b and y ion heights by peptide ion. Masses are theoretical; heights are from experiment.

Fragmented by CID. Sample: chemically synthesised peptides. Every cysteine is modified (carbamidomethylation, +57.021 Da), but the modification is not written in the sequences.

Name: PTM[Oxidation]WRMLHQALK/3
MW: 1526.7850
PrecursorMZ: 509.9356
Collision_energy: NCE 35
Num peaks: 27
147.113 12 y1
166.121 3 y3²⁺
199.108 58 b2
230.150 5 y4²⁺
260.197 29 y2
298.679 15 y5²⁺
331.234 25 y3
346.143 7 b3
355.221 15 y6²⁺
410.186 30 b6²⁺
459.293 67 y4
466.728 42 b7²⁺
532.222 7 b4
535.257 78 b8²⁺
596.352 53 y5
634.805 999 b10²⁺
665.350 894 y10²⁺
691.347 193 b11²⁺
709.436 12 y6
715.873 821 y11²⁺
819.364 14 b6
840.476 1 y7
932.448 10 b7
996.577 1 y8
1069.507 10 b8
1182.656 1 y9
1268.603 1 b10

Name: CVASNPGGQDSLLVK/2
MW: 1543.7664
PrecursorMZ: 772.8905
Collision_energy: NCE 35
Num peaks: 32
246.181 19 y2
260.106 65 b2
331.143 122 b3
359.265 38 y3
418.175 38 b4
430.248 1 y8²⁺
472.349 19 y4
507.285 43 y10²⁺
532.218 137 b5
559.381 38 y5
564.306 7 y11²⁺
607.822 8 y12²⁺
629.271 15 b6
643.341 40 y13²⁺
674.408 43 y6
686.293 12 b7
692.875 7 y14²⁺
743.314 11 b8
802.467 18 y7
859.488 51 y8
871.373 16 b9
916.510 58 y9
986.400 20 b10
1013.563 999 y10
1073.432 7 b11
1127.605 135 y11
1186.516 27 b12
1214.638 127 y12
1285.675 135 y13
1299.600 34 b13
1384.743 1 y14
1398.668 53 b14

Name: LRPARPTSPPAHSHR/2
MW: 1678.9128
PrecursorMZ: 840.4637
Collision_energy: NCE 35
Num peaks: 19
399.210 17 y3
438.282 32 b4
537.314 27 b10²⁺
594.383 163 b5
621.826 29 y11²⁺
641.362 37 b12²⁺
684.878 252 b13²⁺
705.871 829 y13²⁺
753.408 999 b14²⁺
783.922 269 y14²⁺
792.484 538 b7
801.411 746 y7
879.516 57 b8
888.443 103 y8
1086.544 594 y10
1242.645 51 y11
1368.750 36 b13
1410.735 245 y13
1505.808 186 b14

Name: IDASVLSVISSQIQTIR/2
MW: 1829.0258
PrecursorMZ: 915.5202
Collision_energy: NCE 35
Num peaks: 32
288.203 54 y2
300.155 10 b3
387.187 8 b4
389.251 277 y3
486.256 68 b5
517.309 321 y4
523.304 14 y9²⁺
599.340 70 b6
616.354 9 y11²⁺
630.393 404 y5
686.372 23 b7
722.430 24 y13²⁺
758.452 252 y6
785.440 192 b8
801.465 45 y15²⁺
845.484 620 y7
898.524 199 b9
932.516 864 y8
985.556 92 b10
1045.600 999 y9
1072.589 27 b11
1144.668 193 y10
1200.647 159 b12
1231.700 328 y11
1313.731 260 b13
1344.785 209 y12
1441.790 232 b14
1443.853 29 y13
1530.885 7 y14
1542.837 56 b15
1601.922 5 y15
1655.921 105 b16

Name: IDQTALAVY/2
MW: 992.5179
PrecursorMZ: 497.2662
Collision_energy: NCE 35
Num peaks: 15
182.081 999 y1
229.118 305 b2
281.150 9 y2
352.187 21 y3
357.177 111 b3
458.225 58 b4
465.271 72 y4
529.262 11 b5
536.308 25 y5
637.356 206 y6
642.346 8 b6
713.383 4 b7
765.414 45 y7
812.451 725 b8
880.441 25 y8

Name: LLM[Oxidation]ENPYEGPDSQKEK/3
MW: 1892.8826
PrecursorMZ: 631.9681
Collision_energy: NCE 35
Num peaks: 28
227.175 60 b2
276.155 65 y2
310.174 20 y5²⁺
374.211 23 b3
404.250 76 y3
416.214 26 y7²⁺
444.725 64 y8²⁺
503.253 50 b4
509.246 40 y9²⁺
532.309 51 y4
617.296 96 b5
639.304 24 y11²⁺
696.326 59 y12²⁺
714.349 16 b6
734.368 16 y6
760.847 105 y13²⁺
831.421 16 y7
834.365 999 y14²⁺
874.396 33 b15²⁺
877.412 16 b7
888.442 46 y8
890.907 60 y15²⁺
1006.455 11 b8
1017.485 26 y9
1063.476 2 b9
1275.556 3 b11
1362.588 1 b12
1490.647 4 b13

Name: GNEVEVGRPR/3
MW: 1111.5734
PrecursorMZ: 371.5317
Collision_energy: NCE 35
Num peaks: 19
172.072 187 b2
175.119 4 y1
214.640 2 y3²⁺
243.151 62 y4²⁺
272.172 14 y2
292.685 143 y5²⁺
301.114 113 b3
357.206 999 y6²⁺
400.183 21 b4
406.741 822 y7²⁺
421.212 5 b8²⁺
428.273 2 y3
471.262 729 y8²⁺
485.294 2 y4
528.283 3 y9²⁺
529.225 7 b5
584.363 1 y5
628.294 2 b6
685.315 1 b7

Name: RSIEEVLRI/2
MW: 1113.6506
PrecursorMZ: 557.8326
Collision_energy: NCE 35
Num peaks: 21
244.140 15 b2
288.203 29 y2
308.158 2 b5²⁺
315.203 1 y5²⁺
357.224 35 b3
357.693 35 b6²⁺
401.287 31 y3
414.235 11 b7²⁺
436.266 5 y7²⁺
479.782 29 y8²⁺
486.267 258 b4
492.285 999 b8²⁺
500.355 393 y4
615.310 312 b5
629.398 213 y5
714.378 256 b6
758.441 46 y6
827.462 249 b7
871.525 65 y7
958.557 160 y8
983.563 4 b8

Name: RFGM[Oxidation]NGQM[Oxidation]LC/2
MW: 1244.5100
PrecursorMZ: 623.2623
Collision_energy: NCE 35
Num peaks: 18
179.048 273 y1
292.133 368 y2
304.177 69 b2
311.642 17 b5²⁺
361.198 88 b3
404.182 22 b7²⁺
439.168 265 y3
477.700 201 b8²⁺
508.234 271 b4
534.242 606 b9²⁺
567.227 26 y4
679.298 29 b6
738.291 199 y6
807.357 411 b7
885.326 37 y7
942.348 109 y8
954.392 559 b8
1067.476 999 b9

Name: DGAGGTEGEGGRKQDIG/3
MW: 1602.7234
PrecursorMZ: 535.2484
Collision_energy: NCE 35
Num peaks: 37
173.056 57 b2
189.123 3 y2
244.093 66 b3
301.114 33 b4
304.150 1 y3
358.136 16 b5
387.217 7 y7²⁺
415.728 40 y8²⁺
432.209 8 y4
459.183 15 b6
480.249 23 y9²⁺
508.760 123 y10²⁺
522.721 24 b12²⁺
560.304 10 y5
573.281 138 y11²⁺
586.768 39 b13²⁺
588.226 14 b7
623.805 197 y12²⁺
645.247 30 b8
650.797 32 b14²⁺
652.315 346 y13²⁺
680.826 999 y14²⁺
708.311 54 b15²⁺
716.345 221 y15²⁺
716.405 221 y6
744.856 102 y16²⁺
764.853 14 b16²⁺
773.426 3 y7
774.290 8 b9
830.448 4 y8
831.312 3 b10
888.333 4 b11
959.490 1 y9
1016.512 2 y10
1044.434 1 b12
1145.555 1 y11
1172.529 1 b13

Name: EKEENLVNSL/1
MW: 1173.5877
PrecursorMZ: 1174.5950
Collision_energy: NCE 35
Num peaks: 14
333.177 9 y3
387.187 38 b3
432.245 11 y4
516.230 26 b4
545.329 39 y5
630.273 100 b5
659.372 102 y6
743.357 238 b6
788.415 73 y7
842.425 999 b7
917.457 68 y8
956.468 623 b8
1043.500 576 b9
1045.552 177 y9

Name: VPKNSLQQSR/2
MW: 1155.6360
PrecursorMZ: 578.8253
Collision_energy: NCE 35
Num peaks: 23
175.119 10 y1
197.128 21 b2
262.151 19 y2
316.180 1 y5²⁺
325.223 51 b3
384.224 2 b7²⁺
390.210 36 y3
416.717 3 y7²⁺
439.266 26 b4
448.253 10 b8²⁺
480.765 660 y8²⁺
518.268 67 y4
526.298 16 b5
529.291 999 y9²⁺
631.352 48 y5
639.382 24 b6
718.384 134 y6
767.441 25 b7
832.427 341 y7
895.500 16 b8
960.522 122 y8
982.532 20 b9
1057.575 11 y9

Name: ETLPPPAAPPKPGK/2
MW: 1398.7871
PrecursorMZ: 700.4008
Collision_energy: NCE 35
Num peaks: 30
204.134 3 y2
231.098 6 b2
301.187 84 y3
344.182 13 b3
383.235 7 y8²⁺
429.282 14 y4
431.761 82 y9²⁺
441.234 16 b4
480.287 89 y10²⁺
526.335 25 y5
528.814 999 y11²⁺
538.287 15 b5
550.311 10 b11²⁺
585.356 154 y12²⁺
623.388 215 y6
627.348 18 b13²⁺
635.340 25 b6
635.880 25 y13²⁺
694.425 52 y7
706.377 7 b7
765.462 8 y8
777.414 96 b8
862.515 63 y9
874.467 18 b9
959.567 119 y10
971.520 2 b10
1056.620 210 y11
1099.615 30 b11
1169.704 8 y12
1253.689 13 b13

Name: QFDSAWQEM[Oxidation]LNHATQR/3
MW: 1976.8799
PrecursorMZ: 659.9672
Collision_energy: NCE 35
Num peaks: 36
202.616 2 y3²⁺
238.135 1 y4²⁺
276.134 19 b2
303.178 10 y2
306.664 24 y5²⁺
363.686 20 y6²⁺
391.161 13 b3
404.225 40 y3
420.228 23 y7²⁺
475.262 61 y4
478.193 10 b4
493.745 75 y8²⁺
549.230 49 b5
558.267 186 y9²⁺
612.321 51 y5
622.296 443 y10²⁺
715.336 999 y11²⁺
726.364 37 y6
735.310 11 b6
750.854 372 y12²⁺
752.320 32 b12²⁺
787.838 12 b13²⁺
794.370 266 y13²⁺
838.362 16 b14²⁺
839.448 26 y7
851.884 314 y14²⁺
863.368 13 b7
902.391 30 b15²⁺
925.418 37 y15²⁺
986.484 9 y8
992.411 4 b8
1115.526 10 y9
1139.446 1 b9
1243.585 1 y10
1252.530 1 b10
1574.669 1 b13